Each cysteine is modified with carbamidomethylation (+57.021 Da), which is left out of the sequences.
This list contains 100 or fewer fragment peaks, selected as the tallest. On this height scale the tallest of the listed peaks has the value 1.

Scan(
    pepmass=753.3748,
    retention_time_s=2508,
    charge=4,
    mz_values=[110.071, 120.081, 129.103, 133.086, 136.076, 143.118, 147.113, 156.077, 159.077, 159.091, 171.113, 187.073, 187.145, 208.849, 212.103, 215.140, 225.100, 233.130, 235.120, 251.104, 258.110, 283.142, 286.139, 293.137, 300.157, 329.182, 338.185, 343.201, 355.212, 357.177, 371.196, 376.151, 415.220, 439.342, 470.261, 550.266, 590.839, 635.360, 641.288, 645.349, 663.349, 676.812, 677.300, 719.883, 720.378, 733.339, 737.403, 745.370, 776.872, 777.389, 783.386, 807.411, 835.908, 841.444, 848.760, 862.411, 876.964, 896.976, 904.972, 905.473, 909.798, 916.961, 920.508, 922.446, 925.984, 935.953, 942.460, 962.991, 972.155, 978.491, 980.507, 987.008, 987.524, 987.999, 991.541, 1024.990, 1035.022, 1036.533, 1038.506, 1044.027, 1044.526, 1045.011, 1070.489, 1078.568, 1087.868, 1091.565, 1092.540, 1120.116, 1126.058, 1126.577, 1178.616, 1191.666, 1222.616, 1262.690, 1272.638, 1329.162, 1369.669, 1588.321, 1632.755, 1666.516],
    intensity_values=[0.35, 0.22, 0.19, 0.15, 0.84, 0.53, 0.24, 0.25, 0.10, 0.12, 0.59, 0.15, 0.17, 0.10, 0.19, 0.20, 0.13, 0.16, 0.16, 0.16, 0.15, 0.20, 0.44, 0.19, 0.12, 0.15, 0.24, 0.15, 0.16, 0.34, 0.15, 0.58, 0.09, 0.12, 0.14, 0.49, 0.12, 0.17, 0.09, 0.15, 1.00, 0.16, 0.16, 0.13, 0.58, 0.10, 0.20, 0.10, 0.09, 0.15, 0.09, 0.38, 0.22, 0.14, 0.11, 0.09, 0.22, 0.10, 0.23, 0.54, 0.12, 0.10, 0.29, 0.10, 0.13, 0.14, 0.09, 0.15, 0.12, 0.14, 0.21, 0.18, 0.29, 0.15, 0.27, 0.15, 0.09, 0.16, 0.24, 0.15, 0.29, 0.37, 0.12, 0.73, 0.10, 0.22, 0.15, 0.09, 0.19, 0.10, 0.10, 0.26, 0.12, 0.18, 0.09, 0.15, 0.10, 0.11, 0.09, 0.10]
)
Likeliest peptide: HSLPDLPYDYGALEPHINAQ(deam)IMQLHH
Certainty: low, 45%
Other contenders: HSLPDLPYDYGALEPHINAQIMQ(deam)LHH (low, 40%); something unlisted (very low, 15%)
The peaks do not settle the modification site.
Protein: Superoxide dismutase [Mn], mitochondrial (SOD2, P04179)
Species: Homo sapiens
Measured neutral mass: 3009.470 Da
Ions assigned for the first candidate:
* 156.077 = y_1
* 293.137 = y_2
* 136.076 = y_3+++
* 978.491 = y_8
* 1092.540 = y_9
* 720.378 = y_12++
* 841.444 = y_14++
* 876.964 = y_15++
* 905.473 = y_16++
* 987.008 = y_17++
* 1044.526 = y_18++
* 1126.058 = y_19++
* 783.386 = y_20+++
* 225.100 = b_2
* 338.185 = b_3
* 550.266 = b_5
* 663.349 = b_6
* 1038.506 = b_9
* 1222.616 = y_21-NH3++
* 645.349 = b_6-H2O
* 777.389 = b_14-H2O++
* 635.360 = a_6
* 371.196 = int. GALE
* 376.151 = int. PYD
* 110.071 = imm H

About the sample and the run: Species of origin: Homo sapiens. Fragment ions were generated by HCD.